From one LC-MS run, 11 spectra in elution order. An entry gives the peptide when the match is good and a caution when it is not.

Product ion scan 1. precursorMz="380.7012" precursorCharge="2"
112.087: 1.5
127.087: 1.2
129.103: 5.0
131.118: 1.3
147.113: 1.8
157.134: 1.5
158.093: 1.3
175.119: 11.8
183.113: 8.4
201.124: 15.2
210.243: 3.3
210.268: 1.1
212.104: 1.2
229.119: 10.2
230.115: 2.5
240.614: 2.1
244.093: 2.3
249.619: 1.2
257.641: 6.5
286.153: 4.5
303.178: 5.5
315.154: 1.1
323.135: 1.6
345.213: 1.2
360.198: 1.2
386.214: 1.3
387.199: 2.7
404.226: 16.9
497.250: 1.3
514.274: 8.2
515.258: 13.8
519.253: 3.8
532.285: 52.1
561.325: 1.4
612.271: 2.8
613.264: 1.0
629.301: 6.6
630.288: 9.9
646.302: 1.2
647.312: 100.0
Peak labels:
175.119  y1 +R
303.178  y2 +Q
404.226  y3 +T
532.285  y5 +AG
647.312  y6 +D
229.119  b2 +LD
158.093  y1-NH3
286.153  y2-NH3
386.214  y3-H2O
387.199  y3-NH3
514.274  y5-H2O
515.258  y5-NH3
257.641  y5-H2O++
629.301  y6-H2O
630.288  y6-NH3
315.154  y6-H2O++
201.124  a2
212.104  int TQ-H2O
230.115  int TQ
244.093  int DAG
112.087  imm(R-NH3)
Match: LDAGTQR - secure, 99%

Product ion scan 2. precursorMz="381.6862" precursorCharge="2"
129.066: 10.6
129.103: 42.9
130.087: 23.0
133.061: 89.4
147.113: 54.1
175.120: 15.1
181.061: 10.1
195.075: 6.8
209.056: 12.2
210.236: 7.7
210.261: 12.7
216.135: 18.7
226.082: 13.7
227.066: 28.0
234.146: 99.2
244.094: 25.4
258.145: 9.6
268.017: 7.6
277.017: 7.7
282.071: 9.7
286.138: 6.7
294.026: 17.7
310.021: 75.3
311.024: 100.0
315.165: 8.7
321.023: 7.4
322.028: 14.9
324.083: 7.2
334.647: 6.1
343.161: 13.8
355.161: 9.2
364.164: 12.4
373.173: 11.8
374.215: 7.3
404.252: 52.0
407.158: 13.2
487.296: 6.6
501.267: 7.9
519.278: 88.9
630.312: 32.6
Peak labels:
147.113  y1 +K
404.252  y4 +GSL
519.278  y5 +D
244.094  b2 +NE
129.103  y1-H2O
130.087  y1-NH3
501.267  y5-H2O
630.312  y6-H2O
226.082  b2-H2O
227.066  b2-NH3
373.173  precursor-NH3++
258.145  int GSL
Match: NEDGSLK - probable, 85%

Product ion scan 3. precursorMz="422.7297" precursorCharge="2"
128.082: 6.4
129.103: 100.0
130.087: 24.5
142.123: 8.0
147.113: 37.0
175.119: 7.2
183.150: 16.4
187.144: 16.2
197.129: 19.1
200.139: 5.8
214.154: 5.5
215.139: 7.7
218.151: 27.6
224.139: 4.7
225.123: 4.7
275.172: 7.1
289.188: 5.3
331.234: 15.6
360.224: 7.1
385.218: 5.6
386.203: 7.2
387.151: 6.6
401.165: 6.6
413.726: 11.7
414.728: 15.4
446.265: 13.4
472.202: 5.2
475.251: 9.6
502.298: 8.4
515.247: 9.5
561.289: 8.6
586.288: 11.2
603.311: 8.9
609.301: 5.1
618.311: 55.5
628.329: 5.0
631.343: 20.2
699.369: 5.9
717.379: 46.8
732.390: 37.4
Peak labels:
147.113  y1 +K
218.151  y2 +A
289.188  y3 +A
360.224  y4 +A
475.251  y5 +D
603.311  y6 +Q
129.103  y1-H2O
130.087  y1-NH3
200.139  y2-H2O
586.288  y6-NH3
699.369  y7-NH3
224.139  b2-H2O
225.123  b2-NH3
609.301  b6-H2O
214.154  a2
413.726  precursor-H2O++
Match: QLQDAAAK - secure, 99%

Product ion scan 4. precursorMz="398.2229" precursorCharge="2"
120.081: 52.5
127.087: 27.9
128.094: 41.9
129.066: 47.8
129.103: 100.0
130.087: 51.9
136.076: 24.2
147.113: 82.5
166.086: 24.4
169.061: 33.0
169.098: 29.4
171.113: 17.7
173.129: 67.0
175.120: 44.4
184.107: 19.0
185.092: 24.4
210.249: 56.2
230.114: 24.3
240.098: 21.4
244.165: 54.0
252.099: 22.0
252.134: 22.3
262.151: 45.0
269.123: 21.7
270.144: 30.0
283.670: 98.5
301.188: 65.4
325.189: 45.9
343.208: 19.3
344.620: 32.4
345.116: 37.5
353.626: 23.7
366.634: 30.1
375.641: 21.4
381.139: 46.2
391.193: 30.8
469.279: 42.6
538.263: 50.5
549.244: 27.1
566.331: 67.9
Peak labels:
147.113  y1 +K
301.188  y3 +PG
469.279  y5 +AP
566.331  y6 +P
283.670  y6++
129.066  b2 +GA
230.114  b3 +T
129.103  y1-H2O
130.087  y1-NH3
325.189  y7-H2O++
252.134  int PPG
270.144  int ATP
Match: GATPAPPGK - favoured, 65%

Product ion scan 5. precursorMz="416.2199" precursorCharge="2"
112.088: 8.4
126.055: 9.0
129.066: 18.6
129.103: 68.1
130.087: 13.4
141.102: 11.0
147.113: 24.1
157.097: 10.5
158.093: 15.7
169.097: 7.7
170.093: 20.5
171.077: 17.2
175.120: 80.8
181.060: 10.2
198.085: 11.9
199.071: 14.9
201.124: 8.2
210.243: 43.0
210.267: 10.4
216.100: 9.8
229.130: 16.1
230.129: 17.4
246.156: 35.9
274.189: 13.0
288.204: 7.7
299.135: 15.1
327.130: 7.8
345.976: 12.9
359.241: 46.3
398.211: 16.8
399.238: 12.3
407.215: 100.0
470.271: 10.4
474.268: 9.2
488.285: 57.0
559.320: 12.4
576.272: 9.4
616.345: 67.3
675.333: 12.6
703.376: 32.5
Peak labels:
175.120  y1 +R
288.204  y2 +L
359.241  y3 +A
488.285  y4 +E
559.320  y5 +A
616.345  y6 +G
703.376  y7 +S
216.100  b2 +QS
158.093  y1-NH3
470.271  y4-H2O
198.085  b2-H2O
199.071  b2-NH3
327.130  b4-NH3
407.215  precursor-H2O++
129.066  int GA
112.088  imm(R-NH3)
Match: QSGAEALR - uncertain, 40%; QGSAEALR - outside chance, 30%
The order of two neighbouring residues is in doubt.

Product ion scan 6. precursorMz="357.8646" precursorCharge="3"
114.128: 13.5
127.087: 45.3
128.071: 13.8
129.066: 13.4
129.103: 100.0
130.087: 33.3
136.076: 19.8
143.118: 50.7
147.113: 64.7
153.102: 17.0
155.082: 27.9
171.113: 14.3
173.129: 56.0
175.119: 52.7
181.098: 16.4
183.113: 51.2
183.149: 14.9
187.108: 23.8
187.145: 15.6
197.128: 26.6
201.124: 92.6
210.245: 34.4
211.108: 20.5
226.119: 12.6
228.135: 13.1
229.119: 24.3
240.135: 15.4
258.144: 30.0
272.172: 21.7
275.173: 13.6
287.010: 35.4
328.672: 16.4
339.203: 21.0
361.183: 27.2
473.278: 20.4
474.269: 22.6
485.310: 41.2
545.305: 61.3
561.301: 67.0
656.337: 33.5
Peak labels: -
Match: no reliable match

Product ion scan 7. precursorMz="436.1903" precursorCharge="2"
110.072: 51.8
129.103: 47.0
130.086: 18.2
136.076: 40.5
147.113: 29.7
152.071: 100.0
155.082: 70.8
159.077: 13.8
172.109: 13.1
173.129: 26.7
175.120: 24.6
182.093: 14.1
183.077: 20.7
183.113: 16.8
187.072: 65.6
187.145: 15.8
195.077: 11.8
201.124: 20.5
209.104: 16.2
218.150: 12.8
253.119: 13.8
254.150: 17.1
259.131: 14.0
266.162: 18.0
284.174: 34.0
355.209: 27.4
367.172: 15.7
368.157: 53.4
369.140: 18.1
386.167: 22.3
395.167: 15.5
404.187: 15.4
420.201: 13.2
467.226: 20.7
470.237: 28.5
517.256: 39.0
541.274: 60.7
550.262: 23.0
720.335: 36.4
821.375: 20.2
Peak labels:
175.120  y1 +R
420.201  y3 +NM
517.256  y4 +P
259.131  y4++
Match: (-17.03)-QENPNMR - probable, 90%

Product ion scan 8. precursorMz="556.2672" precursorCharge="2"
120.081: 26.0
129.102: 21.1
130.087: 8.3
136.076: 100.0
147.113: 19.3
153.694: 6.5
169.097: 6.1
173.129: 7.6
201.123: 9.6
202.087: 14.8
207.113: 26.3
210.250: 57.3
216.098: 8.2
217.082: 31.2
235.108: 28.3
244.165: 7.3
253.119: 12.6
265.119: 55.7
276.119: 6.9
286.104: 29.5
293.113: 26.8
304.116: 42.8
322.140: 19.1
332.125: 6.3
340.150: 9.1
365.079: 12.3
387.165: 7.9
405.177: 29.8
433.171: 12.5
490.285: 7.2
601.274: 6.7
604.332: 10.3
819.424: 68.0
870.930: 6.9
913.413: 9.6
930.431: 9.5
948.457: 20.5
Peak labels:
147.113  y1 +K
490.285  y4 +TEL
604.332  y5 +N
819.424  y7 +SQ
948.457  y8 +E
293.113  b2 +YE
129.102  y1-H2O
130.087  y1-NH3
265.119  a2
216.098  int SQ
217.082  int ES
136.076  imm(Y)
Match: YESQNTELK - probable, 90%

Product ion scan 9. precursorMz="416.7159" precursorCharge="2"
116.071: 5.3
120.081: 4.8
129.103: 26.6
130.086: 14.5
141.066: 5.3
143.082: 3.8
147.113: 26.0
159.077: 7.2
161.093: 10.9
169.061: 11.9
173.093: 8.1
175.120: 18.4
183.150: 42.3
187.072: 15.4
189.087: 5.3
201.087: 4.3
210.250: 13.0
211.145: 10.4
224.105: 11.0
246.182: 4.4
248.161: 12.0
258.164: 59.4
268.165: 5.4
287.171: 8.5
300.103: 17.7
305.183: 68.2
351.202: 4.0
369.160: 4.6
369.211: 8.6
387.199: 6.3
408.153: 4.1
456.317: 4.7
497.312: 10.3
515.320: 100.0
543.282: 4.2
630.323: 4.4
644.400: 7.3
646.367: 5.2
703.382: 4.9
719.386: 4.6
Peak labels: -
Match: no peptide assigned

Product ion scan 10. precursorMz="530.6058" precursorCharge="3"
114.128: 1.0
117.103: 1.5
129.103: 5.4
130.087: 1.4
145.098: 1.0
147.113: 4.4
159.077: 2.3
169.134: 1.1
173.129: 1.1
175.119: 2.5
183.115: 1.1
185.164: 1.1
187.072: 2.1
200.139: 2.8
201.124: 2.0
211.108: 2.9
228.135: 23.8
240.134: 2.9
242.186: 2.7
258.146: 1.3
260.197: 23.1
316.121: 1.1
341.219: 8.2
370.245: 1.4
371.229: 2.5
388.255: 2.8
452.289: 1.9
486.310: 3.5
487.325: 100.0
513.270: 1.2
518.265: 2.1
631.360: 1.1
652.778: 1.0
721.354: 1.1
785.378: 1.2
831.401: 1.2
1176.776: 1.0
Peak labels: -
Match: not identified

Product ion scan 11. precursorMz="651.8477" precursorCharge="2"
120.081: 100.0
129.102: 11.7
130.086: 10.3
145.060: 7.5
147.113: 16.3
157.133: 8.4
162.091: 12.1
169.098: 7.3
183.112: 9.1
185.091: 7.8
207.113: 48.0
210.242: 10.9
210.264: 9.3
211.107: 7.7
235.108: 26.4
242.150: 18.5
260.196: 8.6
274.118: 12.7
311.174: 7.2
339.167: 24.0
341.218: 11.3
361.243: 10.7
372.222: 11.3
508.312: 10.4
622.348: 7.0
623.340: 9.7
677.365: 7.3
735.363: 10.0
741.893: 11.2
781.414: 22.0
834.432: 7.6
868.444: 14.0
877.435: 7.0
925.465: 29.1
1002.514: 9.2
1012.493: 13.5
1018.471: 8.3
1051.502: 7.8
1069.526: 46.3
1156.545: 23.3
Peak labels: -
Match: no peptide assigned

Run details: Taxonomy: Homo sapiens. The protein sample was treated with trypsin for digestion. Spectra were recorded on LTQ Orbitrap using HCD fragmentation.